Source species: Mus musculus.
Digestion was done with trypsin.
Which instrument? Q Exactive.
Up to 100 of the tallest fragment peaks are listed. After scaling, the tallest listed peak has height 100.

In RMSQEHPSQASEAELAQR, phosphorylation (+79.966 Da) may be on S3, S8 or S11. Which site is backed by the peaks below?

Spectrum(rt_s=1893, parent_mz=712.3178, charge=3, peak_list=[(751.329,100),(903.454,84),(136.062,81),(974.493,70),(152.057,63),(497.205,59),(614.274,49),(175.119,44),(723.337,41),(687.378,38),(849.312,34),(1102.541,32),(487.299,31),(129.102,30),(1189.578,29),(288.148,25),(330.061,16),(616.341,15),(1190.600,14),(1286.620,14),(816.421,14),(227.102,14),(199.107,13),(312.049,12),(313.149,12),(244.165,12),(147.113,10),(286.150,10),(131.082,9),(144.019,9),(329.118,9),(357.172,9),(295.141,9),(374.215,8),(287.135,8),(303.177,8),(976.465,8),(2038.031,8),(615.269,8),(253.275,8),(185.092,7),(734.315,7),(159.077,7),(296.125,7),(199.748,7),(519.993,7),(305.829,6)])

Checked against b6 at 849.312, y11 at 1189.578 and y12 at 1286.620: S3 fits, no fit for S8. The assignment to S3 agrees with b6 at 849.312, y8 at 903.454 and y9 at 974.493, while the assignment to S11 does not. Localized to S3: RMS(ph)QEHPSQASEAELAQR.

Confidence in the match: confident, 99%
Fragment matches: 175.12 (y1) | 303.18 (y2) | 374.22 (y3) | 487.30 (y4) | 616.34 (y5) | 687.38 (y6) | 816.42 (y7) | 903.45 (y8) | 974.49 (y9) | 1102.54 (y10) | 1189.58 (y11) | 1286.62 (y12) | 288.15 (b2) | 849.31 (b6) | 286.15 (y2-NH3) | 357.17 (b3-H3PO4) | 614.27 (b5-H3PO4) | 751.33 (b6-H3PO4) | 131.08 (int(AS-CO)) | 159.08 (int(AS)) | 185.09 (int(PS)) | 287.14 (int(SQA)) | 295.14 (int(PSQ-H2O)) | 313.15 (int(PSQ))